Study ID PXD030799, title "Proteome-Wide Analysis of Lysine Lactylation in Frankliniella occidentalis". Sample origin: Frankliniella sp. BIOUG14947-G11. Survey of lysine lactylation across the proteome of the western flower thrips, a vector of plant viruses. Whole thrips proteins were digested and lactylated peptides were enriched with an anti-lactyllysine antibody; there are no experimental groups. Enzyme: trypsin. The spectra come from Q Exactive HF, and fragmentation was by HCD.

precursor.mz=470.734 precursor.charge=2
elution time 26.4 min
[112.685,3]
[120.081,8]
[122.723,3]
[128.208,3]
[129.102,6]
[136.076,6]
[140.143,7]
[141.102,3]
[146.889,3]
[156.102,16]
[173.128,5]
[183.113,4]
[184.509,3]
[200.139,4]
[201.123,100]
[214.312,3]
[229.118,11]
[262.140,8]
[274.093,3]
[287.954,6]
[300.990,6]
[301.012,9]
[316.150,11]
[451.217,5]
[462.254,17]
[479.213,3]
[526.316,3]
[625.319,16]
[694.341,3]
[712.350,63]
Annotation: 129.102 = y1-H2O; 136.076 = Imm-Y; 201.123 = a2; 229.118 = b2; 262.140 = y2; 316.150 = b3; 451.217 = a4; 462.254 = y3; 479.213 = b4; 625.319 = y4; 694.341 = y5-H2O; 712.350 = y5
Proposed peptide: DLSYK(+72.02)DK [0.90]
PTMs: lactylation on K5; Backbone bonds with an ion: 4 of 6; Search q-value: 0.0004